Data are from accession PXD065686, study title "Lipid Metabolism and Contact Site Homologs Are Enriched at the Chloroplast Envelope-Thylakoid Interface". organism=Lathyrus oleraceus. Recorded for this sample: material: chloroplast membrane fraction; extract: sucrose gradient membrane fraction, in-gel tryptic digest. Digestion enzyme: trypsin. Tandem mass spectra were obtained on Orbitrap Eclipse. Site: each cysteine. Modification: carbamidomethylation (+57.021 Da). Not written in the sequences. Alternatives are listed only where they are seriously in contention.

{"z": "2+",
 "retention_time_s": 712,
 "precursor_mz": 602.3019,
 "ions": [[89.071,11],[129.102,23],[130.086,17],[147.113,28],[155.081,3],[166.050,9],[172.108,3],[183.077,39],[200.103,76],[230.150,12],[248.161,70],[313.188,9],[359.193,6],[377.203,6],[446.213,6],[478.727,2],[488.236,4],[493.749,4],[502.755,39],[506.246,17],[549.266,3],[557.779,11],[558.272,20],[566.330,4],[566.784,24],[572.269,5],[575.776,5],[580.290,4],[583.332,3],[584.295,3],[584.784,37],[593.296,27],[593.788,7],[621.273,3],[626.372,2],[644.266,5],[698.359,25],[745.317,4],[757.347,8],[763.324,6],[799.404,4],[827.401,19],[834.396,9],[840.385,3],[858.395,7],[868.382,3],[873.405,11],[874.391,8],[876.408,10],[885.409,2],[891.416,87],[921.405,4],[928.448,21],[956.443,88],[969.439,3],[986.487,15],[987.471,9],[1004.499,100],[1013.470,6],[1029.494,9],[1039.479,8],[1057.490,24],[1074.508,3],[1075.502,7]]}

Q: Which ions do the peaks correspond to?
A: y1+ 147.11; y2+ 248.16; y3+ 377.20; y4+ 506.25; y5+ 621.27; y7+ 834.40; y8+ 891.42; y8++ 446.21; y9+ 1004.50; y9++ 502.76; y10++ 566.78; b2+ 200.10; b3+ 313.19; b6+ 583.33; b7+ 698.36; b8+ 827.40; b9+ 956.44; b9++ 478.73; b10+ 1057.49; y1-H2O+ 129.10; y1-NH3+ 130.09; y2-H2O+ 230.15; y3-H2O+ 359.19; y4-H2O+ 488.24; y8-H2O+ 873.41; y8-NH3+ 874.39; y9-H2O+ 986.49; y9-NH3+ 987.47; y9-H2O++ 493.75; y10-H2O++ 557.78; y10-NH3++ 558.27; b2-NH3+ 183.08; b10-H2O+ 1039.48; a2+ 172.11; a8+ 799.40; a9+ 928.45; a10+ 1029.49; precursor-H2O++ 593.30; precursor-NH3++ 593.79

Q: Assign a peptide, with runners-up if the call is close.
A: AQLGGRDEETK, probability 99%

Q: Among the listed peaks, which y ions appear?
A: y1, y2, y3, y4, y5, y7, y8, y9 and y10.

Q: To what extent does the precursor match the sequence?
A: Computed m/z 602.3018, giving +0.1 ppm error.